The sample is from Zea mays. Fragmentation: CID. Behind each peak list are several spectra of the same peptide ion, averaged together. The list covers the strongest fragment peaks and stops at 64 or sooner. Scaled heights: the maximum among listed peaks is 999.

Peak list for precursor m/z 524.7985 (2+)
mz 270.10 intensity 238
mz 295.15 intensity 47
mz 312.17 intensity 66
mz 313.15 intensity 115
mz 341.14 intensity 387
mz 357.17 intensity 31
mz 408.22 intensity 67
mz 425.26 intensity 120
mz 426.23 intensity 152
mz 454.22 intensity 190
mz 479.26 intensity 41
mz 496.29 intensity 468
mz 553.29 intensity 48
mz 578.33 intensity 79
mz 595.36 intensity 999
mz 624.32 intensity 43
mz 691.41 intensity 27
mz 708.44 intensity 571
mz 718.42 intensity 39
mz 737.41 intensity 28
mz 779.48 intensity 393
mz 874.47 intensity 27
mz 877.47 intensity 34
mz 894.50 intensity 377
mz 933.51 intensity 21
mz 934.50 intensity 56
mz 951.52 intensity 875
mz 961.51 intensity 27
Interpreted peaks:
| m/z | ion |
|---|---|
| 270.10 | b3 |
| 295.15 | y2-17 |
| 312.17 | y2 |
| 313.15 | a4 |
| 341.14 | b4 |
| 357.17 | internal-GDAI |
| 425.26 | y3 |
| 426.23 | a5 |
| 454.22 | b5 |
| 479.26 | y4-17 |
| 496.29 | y4 |
| 553.29 | b6 |
| 578.33 | y5-17 |
| 595.36 | y5 |
| 624.32 | b7 |
| 691.41 | y6-17 |
| 708.44 | y6 |
| 737.41 | b8 |
| 779.48 | y7 |
| 874.47 | b9 |
| 877.47 | y8-17 |
| 894.50 | y8 |
| 933.51 | y9-18 |
| 934.50 | y9-17 |
| 951.52 | y9 |
Possible sequences:
* PGDAIVALHR (near certain)
Calculated mass: 1047.5825 Da; Matched intensity: 98%; Backbone bonds with an ion: 9 of 9; Order not shown by the fragments: none